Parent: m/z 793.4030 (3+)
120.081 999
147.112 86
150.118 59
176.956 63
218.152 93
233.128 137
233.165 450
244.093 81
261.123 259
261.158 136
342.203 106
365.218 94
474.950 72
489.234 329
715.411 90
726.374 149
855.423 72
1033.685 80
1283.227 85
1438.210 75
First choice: IFPYIDILFGNETEFDVFAK (fairly confident, 90%)
Modified residues: none | Chemical formula: C116H164N22O32 | Monoisotopic mass: 2377.1882 Da | Precursor mass error: -0.4 ppm | Matched intensity: 85% | Protein match: Adenosine kinase (TRIADDRAFT_50549, B3S1W1) | Location: 213-232 | Neutral mass: 2377.187 Da | Order not shown by the fragments: I1-F2, P3-T13, F15-V17
Identified fragments:
immonium F: 120.081
y1: 147.112
y2: 218.152
int(PY-CO): 233.128
a2: 233.165
int(NE): 244.093
int(PY): 261.123
b2: 261.158
int(IDI): 342.203
y3: 365.218
int(PYID): 489.234
y6: 726.374
y7: 855.423

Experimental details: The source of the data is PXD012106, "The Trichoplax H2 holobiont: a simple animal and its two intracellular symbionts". Species of origin: Trichoplax sp. H2. Cleaved with trypsin. Spectra were acquired by HCD fragmentation; the instrument was Q Exactive.